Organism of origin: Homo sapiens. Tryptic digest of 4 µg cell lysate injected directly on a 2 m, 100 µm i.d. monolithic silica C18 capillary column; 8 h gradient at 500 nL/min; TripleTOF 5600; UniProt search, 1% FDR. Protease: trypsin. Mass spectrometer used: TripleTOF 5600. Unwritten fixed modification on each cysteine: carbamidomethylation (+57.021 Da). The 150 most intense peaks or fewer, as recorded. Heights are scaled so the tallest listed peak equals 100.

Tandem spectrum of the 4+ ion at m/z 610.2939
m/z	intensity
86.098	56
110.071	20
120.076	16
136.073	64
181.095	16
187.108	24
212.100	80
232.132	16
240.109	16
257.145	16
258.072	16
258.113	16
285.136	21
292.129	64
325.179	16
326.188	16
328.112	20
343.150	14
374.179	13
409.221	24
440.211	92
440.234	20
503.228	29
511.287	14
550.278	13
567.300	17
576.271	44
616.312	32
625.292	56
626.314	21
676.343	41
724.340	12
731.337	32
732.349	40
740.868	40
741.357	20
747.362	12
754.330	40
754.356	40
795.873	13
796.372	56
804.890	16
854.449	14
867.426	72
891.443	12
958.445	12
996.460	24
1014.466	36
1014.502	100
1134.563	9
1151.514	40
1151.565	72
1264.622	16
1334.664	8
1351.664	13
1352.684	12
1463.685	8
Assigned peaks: y3 +FSR 409.22, y5 +SE 625.29, y6 +E 754.33, y7 +L 867.43, y8 +F 1014.50, y9 +H 1151.57, y9^2+ 576.27, y10 +I 1264.62, y11 +S 1351.66, y11^2+ 676.34, y12^2+ +E 740.87, y13^2+ +Q 804.89, b2 +YQ 292.13, b4 +PN 503.23, b5 +I 616.31, b6 +D 731.34, b8 +VQ 958.45, y8-18 996.46, y11-17 1334.66, y12-17 1463.69, y12-17^2+ 732.35, y13-18^2+ 795.87, y13-17^2+ 796.37, internal HF 285.14, Imm-L/I 86.10, Imm-H 110.07, Imm-Y 136.07
What it could be: {"YQPNIDVQESIHFLESEFSR": 0.99}
Precursor error: -3.5 ppm
Intensity explained: 60%
Bond coverage: 14 of 19
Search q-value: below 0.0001
Taxon: Homo sapiens
Observed mass: 2437.146 Da
Order not shown by the fragments: Y1-Q2, P3-N4, S16-E17, F18-R20